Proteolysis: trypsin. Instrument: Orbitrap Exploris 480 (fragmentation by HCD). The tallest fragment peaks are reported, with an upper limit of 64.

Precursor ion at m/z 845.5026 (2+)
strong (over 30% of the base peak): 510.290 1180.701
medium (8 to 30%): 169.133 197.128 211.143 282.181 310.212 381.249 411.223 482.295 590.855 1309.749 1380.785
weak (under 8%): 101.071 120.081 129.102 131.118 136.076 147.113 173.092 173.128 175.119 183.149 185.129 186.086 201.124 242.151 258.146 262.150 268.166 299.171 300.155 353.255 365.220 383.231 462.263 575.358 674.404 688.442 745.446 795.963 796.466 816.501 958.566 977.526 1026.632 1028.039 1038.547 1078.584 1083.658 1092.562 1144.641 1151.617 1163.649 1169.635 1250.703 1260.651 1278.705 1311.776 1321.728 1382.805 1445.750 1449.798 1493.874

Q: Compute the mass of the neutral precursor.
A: Computed: 1688.991 Da. Method: (m/z − 1.00728) × 2.

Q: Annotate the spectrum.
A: 175.119 (y1) | 262.150 (y2) | 462.263 (y4) | 575.358 (y5) | 688.442 (y6) | 816.501 (y7) | 1026.632 (y9) | 1083.658 (y10) | 1180.701 (y11) | 590.855 (y11(2+)) | 1309.749 (y12) | 1380.785 (y13) | 1493.874 (y14) | 795.963 (y15(2+)) | 197.128 (b2) | 310.212 (b3) | 381.249 (b4) | 510.290 (b5) | 169.133 (a2) | 353.255 (a4) | 482.295 (a5) | 173.128 (LS-CO internal) | 183.149 (PL-CO internal) | 185.129 (LA internal) | 201.124 (LS internal) | 211.143 (PL internal) | 242.151 (LQ internal) | 268.166 (GPL internal) | 282.181 (PLA internal) | 365.220 (PGPL internal) | 411.223 (PLAE internal) | 101.071 (Imm-Q) | 796.466 (y15(2+) isotope)

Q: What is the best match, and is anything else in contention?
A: VPLAEPGPLQLLSLSR, probability 99%